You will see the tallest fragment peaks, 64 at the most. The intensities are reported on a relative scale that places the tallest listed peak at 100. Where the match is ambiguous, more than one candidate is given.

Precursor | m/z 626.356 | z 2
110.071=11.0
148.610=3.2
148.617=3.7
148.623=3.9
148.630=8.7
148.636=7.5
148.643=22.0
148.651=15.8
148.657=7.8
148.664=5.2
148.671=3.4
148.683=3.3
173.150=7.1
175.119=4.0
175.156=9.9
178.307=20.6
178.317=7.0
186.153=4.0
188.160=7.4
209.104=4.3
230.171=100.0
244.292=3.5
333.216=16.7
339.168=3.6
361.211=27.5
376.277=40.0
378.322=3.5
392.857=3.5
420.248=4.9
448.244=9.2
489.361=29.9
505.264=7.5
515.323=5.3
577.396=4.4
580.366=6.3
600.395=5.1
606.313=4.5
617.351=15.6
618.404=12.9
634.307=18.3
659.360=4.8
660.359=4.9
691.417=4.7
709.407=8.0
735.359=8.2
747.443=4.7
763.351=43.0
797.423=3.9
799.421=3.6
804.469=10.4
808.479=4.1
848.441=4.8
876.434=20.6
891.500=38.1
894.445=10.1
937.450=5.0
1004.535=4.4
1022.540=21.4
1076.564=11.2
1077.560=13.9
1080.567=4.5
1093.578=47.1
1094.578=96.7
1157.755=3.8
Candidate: [TMT6plex]-MSGEELK[TMT6plex]
Reliability: confident
Modified residues: a TMT 6/10/11-plex tag on the N-terminus and a TMT 6/10/11-plex tag on K7
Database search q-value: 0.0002
Stretches of unproven order: none
Assignments:
* 230.171 = tag ion
* 763.351 = b5
* 376.277 = y1
* 891.500 = y6
* 489.361 = y2
* 361.211 = b1
* 876.434 = b6
* 634.307 = b4
* 333.216 = a1
* 617.351 = prec-H2O^2
* 618.404 = y3
* 804.469 = y5
* 448.244 = b2
* 735.359 = a5
* 505.264 = b3
* 600.395 = y3-H2O
* 420.248 = a2
* 848.441 = a6
* 747.443 = y4
* 606.313 = a4

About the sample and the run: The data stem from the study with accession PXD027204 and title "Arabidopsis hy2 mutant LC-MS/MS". The sample material stems from Arabidopsis thaliana. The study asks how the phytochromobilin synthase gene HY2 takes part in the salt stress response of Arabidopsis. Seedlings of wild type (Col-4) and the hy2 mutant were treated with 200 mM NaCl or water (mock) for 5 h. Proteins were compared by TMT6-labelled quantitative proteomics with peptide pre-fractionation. Conditions of this sample: strain: Col-4; material: seedlings; genotype: wild type; medium: half-strength Murashige and Skoog, 1% sucrose, agar; fraction: 5. The peptides come from proteins digested with trypsin. Acquisition: HCD on Orbitrap Fusion Lumos.